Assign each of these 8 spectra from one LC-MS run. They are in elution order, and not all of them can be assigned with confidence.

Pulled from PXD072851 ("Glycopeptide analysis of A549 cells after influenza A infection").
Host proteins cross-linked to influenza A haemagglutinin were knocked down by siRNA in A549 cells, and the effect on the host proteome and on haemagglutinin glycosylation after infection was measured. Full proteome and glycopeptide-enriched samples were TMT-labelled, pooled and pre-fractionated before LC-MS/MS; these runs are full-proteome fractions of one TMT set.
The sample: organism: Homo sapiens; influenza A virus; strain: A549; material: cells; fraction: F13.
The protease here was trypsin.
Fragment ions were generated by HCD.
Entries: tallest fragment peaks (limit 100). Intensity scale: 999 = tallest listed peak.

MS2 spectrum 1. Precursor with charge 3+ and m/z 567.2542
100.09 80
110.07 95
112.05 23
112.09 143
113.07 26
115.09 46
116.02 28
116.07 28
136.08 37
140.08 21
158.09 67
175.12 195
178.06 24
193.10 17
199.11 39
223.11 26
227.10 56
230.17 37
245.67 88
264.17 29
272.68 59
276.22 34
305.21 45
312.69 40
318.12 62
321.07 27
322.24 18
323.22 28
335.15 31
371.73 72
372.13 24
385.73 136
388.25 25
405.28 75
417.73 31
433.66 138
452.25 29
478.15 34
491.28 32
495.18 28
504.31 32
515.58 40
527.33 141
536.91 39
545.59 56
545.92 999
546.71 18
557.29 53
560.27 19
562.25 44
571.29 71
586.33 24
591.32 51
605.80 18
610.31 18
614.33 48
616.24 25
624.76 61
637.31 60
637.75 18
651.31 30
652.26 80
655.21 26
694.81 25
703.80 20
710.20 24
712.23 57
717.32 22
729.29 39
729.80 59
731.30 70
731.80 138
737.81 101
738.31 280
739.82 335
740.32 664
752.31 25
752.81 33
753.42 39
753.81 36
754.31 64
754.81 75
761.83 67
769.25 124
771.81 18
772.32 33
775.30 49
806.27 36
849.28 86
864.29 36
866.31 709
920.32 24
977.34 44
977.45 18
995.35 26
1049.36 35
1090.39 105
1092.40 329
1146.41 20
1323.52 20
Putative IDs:
- [+304.2071]-M[+15.9949]RPEPGGC[+57.0215]C[+57.0215]C[+57.0215]R (high)
Peaks accounted for:
112.09,Imm-R-NH3
158.09,y1-NH3
175.12,y1
305.21,intact tag
318.12,y2-NH3
335.15,y2
372.13,internal PGGC[+57.0215]
417.73,b4^2+
433.66,y7^2+
452.25,b1
478.15,y3-NH3
495.18,y3
545.92,precursor-CH4SO^3+
546.71,y9^2+
591.32,b2-NH3
616.24,y10-NH3^2+
624.76,y10^2+
655.21,y4
712.23,y5
754.31,b10-H2O^2+
754.81,b10-NH3^2+
769.25,y6
849.28,y7-NH3
866.31,y7
977.34,y8-H2O
995.35,y8
1092.40,y9

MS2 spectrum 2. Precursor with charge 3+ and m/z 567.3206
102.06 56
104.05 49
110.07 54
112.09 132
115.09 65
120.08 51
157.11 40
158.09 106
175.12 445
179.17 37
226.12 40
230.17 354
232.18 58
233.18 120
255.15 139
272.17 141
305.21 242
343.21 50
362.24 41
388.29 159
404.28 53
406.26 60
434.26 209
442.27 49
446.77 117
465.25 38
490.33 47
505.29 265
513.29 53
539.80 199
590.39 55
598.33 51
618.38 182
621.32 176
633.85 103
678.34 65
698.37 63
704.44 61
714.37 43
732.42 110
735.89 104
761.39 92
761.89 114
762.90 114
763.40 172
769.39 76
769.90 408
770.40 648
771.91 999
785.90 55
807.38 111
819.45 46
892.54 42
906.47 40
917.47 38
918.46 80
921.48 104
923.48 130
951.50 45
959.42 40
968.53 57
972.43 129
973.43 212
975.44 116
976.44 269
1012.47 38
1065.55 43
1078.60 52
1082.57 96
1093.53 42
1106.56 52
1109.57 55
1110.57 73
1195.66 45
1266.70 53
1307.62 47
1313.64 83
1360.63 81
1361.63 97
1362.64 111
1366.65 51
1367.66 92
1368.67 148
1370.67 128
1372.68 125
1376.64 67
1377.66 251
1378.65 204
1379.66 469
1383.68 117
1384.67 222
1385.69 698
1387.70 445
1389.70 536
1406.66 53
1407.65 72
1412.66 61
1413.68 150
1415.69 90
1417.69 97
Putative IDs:
- [+304.2071]-EALNSC[+57.0215]NK[+304.2071]R (high)
Peaks accounted for:
102.06,Imm-E
112.09,Imm-R-NH3
157.11,y1-H2O
158.09,y1-NH3
175.12,y1
305.21,intact tag
406.26,a1
434.26,b1
505.29,b2
598.33,y7^2+
618.38,b3
633.85,y8^2+
704.44,y3-NH3
732.42,b4
819.45,b5
951.50,y5-NH3
968.53,y5
1065.55,y6-NH3
1082.57,y6
1093.53,b7
1195.66,y7
1266.70,y8

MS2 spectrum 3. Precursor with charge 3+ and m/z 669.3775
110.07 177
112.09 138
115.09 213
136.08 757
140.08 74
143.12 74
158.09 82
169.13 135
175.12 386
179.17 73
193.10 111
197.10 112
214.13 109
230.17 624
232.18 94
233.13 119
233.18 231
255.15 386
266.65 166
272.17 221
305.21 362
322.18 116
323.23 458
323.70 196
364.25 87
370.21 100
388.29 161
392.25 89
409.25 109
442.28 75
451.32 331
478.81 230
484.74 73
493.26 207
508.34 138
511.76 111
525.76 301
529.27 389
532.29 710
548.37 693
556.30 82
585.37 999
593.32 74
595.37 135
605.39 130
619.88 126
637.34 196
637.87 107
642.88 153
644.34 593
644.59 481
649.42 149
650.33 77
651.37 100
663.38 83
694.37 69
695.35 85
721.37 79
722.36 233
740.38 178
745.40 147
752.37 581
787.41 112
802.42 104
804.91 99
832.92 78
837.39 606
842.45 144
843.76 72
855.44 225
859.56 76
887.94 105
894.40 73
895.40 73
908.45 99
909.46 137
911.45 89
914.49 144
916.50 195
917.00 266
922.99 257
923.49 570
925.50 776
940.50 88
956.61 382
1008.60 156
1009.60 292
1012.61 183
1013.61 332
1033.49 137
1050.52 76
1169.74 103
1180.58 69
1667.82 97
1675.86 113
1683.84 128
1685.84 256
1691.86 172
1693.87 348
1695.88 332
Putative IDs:
- [+304.2071]-SSDENGRPPLTPK[+304.2071] (high)
Peaks accounted for:
112.09,Imm-R-NH3
305.21,intact tag
364.25,a1
392.25,b1
409.25,internal PPLT
451.32,y1
478.81,y6^2+
525.76,b7^2+
548.37,y2
585.37,y8^2+
649.42,y3
663.38,precursor-H2O^3+
721.37,b11-NH3^2+
837.39,b5
859.56,y5
956.61,y6
1033.49,b7-NH3
1050.52,b7
1169.74,y8

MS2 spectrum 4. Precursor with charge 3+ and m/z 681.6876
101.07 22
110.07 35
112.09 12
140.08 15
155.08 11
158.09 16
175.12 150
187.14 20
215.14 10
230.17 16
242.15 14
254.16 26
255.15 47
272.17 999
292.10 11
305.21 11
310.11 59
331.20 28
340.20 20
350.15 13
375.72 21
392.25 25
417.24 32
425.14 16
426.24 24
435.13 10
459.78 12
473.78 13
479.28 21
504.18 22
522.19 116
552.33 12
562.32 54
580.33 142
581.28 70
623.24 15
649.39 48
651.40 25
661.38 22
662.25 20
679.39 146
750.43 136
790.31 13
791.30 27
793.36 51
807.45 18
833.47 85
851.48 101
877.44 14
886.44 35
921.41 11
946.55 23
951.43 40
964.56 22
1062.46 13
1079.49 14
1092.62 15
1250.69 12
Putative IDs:
- [+304.2071]-SSTVATLQGTPDHGDPR (high)
Peaks accounted for:
101.07,Imm-Q
110.07,Imm-H
112.09,Imm-R-NH3
158.09,y1-NH3
175.12,y1
187.14,internal TL-CO
215.14,internal TL
242.15,internal LQ
254.16,y2-H2O
255.15,y2-NH3
272.17,y2
305.21,intact tag
310.11,internal DHG
350.15,internal PDH
392.25,b1
425.14,internal DHGD
479.28,b2
522.19,internal PDHGD
552.33,a3
562.32,b3-H2O
580.33,b3
581.28,y5
651.40,a4
661.38,b4-H2O
679.39,b4
750.43,b5
793.36,y7
833.47,b6-H2O
851.48,b6
877.44,b15-H2O^2+
886.44,b15^2+
946.55,b7-H2O
951.43,y9
964.56,b7
1062.46,y10-NH3
1079.49,y10
1092.62,b8
1250.69,b10

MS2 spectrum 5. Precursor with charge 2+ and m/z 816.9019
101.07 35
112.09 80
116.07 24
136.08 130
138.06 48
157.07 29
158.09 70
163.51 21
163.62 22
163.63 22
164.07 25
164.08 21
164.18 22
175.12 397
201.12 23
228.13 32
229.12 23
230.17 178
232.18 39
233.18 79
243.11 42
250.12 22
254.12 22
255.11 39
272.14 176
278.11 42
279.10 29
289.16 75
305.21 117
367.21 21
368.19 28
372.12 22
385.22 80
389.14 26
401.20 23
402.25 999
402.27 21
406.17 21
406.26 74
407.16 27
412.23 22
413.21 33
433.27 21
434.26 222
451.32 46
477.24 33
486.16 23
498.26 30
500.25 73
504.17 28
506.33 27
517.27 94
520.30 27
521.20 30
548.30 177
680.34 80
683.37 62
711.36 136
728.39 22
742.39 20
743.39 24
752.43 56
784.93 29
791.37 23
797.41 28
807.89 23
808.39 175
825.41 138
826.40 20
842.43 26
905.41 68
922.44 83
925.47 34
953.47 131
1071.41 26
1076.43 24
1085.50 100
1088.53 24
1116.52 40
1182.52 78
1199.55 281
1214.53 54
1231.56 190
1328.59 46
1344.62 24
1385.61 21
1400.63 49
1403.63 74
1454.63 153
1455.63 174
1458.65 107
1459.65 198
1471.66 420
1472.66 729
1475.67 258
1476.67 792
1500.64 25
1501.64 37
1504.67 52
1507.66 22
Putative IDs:
- [+304.2071]-ENYNQYDLNR (high)
Peaks accounted for:
101.07,Imm-Q
112.09,Imm-R-NH3
136.08,Imm-Y
158.09,y1-NH3
175.12,y1
201.12,internal DL-CO
228.13,internal LN
229.12,internal DL
243.11,internal NQ
250.12,internal NY-CO
272.14,y2-NH3
278.11,internal NY
279.10,internal YD
289.16,y2
305.21,intact tag
385.22,y3-NH3
402.25,y3
406.17,internal YNQ
406.26,a1
407.16,internal QYD
434.26,b1
500.25,y4-NH3
517.27,y4
520.30,a2
521.20,internal NQYD
548.30,b2
680.34,y5
683.37,a3
711.36,b3
791.37,y6-NH3
797.41,a4
807.89,precursor-H2O^2+
808.39,y6
825.41,b4
905.41,y7-NH3
922.44,y7
925.47,a5
953.47,b5
1085.50,y8
1088.53,a6
1116.52,b6
1182.52,y9-NH3
1199.55,y9
1214.53,b7-NH3
1231.56,b7

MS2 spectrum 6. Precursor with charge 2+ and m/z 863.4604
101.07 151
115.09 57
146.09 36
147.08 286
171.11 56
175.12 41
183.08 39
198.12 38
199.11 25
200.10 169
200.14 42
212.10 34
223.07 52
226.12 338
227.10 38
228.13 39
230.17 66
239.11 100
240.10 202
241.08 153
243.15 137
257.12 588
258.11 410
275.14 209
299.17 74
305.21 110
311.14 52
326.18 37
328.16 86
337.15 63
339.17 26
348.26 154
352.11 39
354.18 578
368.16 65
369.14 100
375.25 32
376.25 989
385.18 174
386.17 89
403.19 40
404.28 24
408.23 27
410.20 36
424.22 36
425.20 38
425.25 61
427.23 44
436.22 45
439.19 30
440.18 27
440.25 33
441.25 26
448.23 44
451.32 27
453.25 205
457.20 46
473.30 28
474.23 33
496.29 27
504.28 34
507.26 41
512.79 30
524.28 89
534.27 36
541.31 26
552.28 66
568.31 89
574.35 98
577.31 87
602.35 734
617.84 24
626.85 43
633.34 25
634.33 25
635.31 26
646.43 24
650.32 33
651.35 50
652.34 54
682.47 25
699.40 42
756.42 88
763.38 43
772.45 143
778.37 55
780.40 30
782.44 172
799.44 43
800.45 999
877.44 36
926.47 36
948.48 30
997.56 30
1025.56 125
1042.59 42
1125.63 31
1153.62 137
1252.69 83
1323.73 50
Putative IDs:
- [+304.2071]-APEPTPQQVAQQQ (high)
Peaks accounted for:
101.07,Imm-Q
147.08,y1
171.11,internal VA
198.12,internal PQ-CO
199.11,internal PT
200.10,internal AQ
200.14,internal QV-CO
226.12,internal PQ
227.10,internal PE
228.13,internal QV
257.12,y2-H2O
258.11,y2-NH3
275.14,y2
299.17,internal QVA
305.21,intact tag
328.16,internal AQQ
348.26,a1
354.18,internal PQQ
376.25,b1
385.18,y3-H2O
386.17,y3-NH3
403.19,y3
424.22,internal PTPQ
425.20,internal PEPT
427.23,internal QQVA
453.25,internal PQQV
457.20,y4-NH3
473.30,b2
474.23,y4
524.28,internal PQQVA
552.28,internal PTPQQ
574.35,a3
602.35,b3
650.32,internal PEPTPQ
651.35,internal PTPQQV
652.34,internal PQQVAQ
699.40,b4
772.45,a5
782.44,b5-H2O
800.45,b5
926.47,y8
997.56,a7
1025.56,b7
1125.63,a8
1153.62,b8
1252.69,b9
1323.73,b10

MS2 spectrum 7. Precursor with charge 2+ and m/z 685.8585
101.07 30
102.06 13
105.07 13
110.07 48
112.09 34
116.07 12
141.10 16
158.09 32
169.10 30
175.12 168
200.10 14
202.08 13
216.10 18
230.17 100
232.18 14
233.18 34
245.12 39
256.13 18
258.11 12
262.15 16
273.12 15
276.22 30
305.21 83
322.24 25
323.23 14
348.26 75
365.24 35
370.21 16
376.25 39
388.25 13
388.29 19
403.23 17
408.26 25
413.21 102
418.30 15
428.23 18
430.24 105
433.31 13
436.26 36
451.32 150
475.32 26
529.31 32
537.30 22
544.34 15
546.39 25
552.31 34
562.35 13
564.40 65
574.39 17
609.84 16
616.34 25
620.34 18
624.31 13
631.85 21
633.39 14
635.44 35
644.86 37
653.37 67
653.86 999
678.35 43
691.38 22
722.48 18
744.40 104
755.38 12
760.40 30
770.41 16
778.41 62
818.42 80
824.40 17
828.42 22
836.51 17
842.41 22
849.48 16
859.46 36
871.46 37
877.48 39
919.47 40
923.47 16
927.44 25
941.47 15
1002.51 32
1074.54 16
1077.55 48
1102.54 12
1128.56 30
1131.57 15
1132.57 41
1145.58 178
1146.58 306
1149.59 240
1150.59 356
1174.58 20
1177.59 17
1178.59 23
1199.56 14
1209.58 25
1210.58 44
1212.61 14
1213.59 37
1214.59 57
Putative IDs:
- [+304.2071]-M[+15.9949]TMASVPASR (medium)
- [+304.2071]-MTM[+15.9949]ASVPASR (very low)
Same sequence; the site is what is uncertain.
Peaks accounted for for the leading candidate:
112.09,Imm-R-NH3
158.09,y1-NH3
175.12,y1
245.12,y2-NH3
262.15,y2
305.21,intact tag
413.21,y4-NH3
430.24,y4
529.31,y5
616.34,y6
620.34,b3-CH4SO
653.86,precursor-CH4SO^2+
691.38,b4-CH4SO
755.38,b4
778.41,b5-CH4SO
818.42,y8
824.40,b5-H2O
842.41,b5
877.48,b6-CH4SO
919.47,y9
923.47,b6-H2O
941.47,b6
1178.59,b9-H2O

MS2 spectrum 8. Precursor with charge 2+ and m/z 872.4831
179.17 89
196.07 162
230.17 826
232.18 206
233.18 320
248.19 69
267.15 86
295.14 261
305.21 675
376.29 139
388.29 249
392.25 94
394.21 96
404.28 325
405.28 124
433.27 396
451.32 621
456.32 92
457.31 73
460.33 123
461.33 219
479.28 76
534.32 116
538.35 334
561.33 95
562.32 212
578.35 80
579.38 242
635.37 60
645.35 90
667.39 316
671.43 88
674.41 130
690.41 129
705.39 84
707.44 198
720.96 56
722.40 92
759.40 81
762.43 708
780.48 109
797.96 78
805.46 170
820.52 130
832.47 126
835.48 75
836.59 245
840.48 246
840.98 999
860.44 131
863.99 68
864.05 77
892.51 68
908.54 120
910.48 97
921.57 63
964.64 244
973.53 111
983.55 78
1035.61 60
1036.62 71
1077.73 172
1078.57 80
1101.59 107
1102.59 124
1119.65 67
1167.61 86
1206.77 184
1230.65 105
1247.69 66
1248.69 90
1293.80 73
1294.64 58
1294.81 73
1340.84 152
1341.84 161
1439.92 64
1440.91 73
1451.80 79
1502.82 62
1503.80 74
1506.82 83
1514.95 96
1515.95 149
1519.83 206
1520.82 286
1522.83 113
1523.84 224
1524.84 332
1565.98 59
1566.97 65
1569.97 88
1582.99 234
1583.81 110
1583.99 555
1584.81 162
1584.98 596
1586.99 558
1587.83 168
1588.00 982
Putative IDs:
- [+304.2071]-QEM[+15.9949]NTLQQK[+304.2071] (fairly high)
Peaks accounted for:
305.21,intact tag
405.28,a1
433.27,b1
451.32,y1
534.32,a2
562.32,b2
579.38,y2
645.35,b3-CH4SO
690.41,y3-NH3
707.44,y3
759.40,b4-CH4SO
820.52,y4
840.48,precursor-CH4SO^2+
860.44,b5-CH4SO
921.57,y5
973.53,b6-CH4SO
1035.61,y6
1036.62,y6 isotope
1101.59,b7-CH4SO
1102.59,b7-CH4SO isotope
1247.69,y8-CH4SO
1248.69,y8-CH4SO isotope
Further peaks fit a co-eluting peptide: [+304.2071]-VK[+304.2071]QIESK[+304.2071], charge 2, m/z 872.57; its peaks: y2 538.35, y3 667.39, y4 780.48, b2 836.59, y5 908.54, b3 964.64, b4 1077.73, b5 1206.77, b6 1293.80, y6 1340.84